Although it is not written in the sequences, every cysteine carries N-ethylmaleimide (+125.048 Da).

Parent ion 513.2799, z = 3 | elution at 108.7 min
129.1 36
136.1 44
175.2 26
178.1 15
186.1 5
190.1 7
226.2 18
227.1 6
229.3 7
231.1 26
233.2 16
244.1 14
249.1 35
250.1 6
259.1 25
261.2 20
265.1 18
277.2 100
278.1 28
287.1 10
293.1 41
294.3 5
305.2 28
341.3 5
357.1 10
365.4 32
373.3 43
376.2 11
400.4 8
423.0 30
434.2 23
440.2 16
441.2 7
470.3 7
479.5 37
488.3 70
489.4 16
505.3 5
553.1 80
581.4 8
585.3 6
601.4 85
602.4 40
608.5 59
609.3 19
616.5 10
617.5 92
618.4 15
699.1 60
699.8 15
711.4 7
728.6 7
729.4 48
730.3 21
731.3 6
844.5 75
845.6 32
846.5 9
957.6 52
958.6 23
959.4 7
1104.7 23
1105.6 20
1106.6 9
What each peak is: 136.1 Y immonium, 175.2 y1, 244.1 y6^3, 277.2 a2, 287.1 b2-H2O, 305.2 b2, 365.4 y6^2, 373.3 y3, 423.0 y7^2, 434.2 b3, 479.5 y8^2, 488.3 y4, 489.4 y4 13C, 553.1 y9^2, 581.4 b4, 601.4 y5, 602.4 y5 13C, 617.5 y10^2, 699.1 y11^2, 711.4 y6-H2O, 729.4 y6, 730.3 y6 13C, 844.5 y7, 845.6 y7 13C, 957.6 y8, 958.6 y8 13C, 1104.7 y9, 1105.6 y9 13C
Top hit: (ac)-VYEFLDKLDVVR [80%]; alternatively something else [20%]
Neutral mass: 1536.818 Da

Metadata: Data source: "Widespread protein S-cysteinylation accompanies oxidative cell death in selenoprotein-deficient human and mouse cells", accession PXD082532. Species in the dataset: Homo sapiens and Mus musculus. In situ TCA precipitation, lysis with NEM thiol blocking, acetone re-precipitation, in-gel trypsin digestion; C18 nanoLC 130-min gradient, Orbitrap Fusion Lumos with FAIMS (-40/-55/-70 V), DDA with HCD and ion-trap MS2. Conditions of this sample: extract: in-gel tryptic digest. Digested with trypsin. Setup: Orbitrap Fusion Lumos, HCD. Fragments were measured at unit resolution, so match them within 0.5 m/z.